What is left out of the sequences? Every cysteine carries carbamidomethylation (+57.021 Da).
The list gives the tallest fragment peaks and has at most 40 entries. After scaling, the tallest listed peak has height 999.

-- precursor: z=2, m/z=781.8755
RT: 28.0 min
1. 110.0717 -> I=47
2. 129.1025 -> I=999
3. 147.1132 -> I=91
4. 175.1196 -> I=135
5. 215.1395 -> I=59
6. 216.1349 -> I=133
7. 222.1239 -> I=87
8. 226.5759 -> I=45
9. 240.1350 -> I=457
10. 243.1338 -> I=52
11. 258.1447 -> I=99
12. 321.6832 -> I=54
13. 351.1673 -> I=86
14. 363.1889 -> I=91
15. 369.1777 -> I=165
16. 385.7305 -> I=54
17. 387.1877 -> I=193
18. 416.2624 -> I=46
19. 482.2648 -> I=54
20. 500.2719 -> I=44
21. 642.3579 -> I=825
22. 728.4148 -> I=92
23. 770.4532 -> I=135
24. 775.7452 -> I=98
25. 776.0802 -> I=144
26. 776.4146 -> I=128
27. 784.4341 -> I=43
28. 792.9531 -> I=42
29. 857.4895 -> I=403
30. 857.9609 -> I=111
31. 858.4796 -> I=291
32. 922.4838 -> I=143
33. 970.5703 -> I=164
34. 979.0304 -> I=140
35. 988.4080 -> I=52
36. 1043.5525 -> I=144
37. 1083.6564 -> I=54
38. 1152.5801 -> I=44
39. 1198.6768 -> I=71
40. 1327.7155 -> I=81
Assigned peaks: 147.1132 [y1 +K]; 363.1889 [y3 +SE]; 1152.5801 [y10]; 988.4080 [b9]; 129.1025 [y1-H2O]; 258.1447 [y2-H2O]; 728.4148 [y7-NH3]; 110.0717 [H immonium]
Ranking:
1. SEGHEDYGLLVSEK: highly likely, 90%
Modified residues: none | Formula: C67H103N17O26 | Intensity explained: 24% | Backbone bonds with an ion: 4 of 13 | Observed mass: 1561.736 Da

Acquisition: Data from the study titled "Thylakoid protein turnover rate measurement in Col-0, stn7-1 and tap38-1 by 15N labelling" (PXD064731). The sample was sourced from Arabidopsis thaliana. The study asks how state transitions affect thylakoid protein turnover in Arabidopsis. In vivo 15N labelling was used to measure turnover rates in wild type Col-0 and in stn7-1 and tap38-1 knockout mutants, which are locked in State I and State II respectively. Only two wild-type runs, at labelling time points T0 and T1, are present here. The protein sample was treated with trypsin for digestion. The fragmentation method was HCD, and the measurements were made on Orbitrap Exploris 240.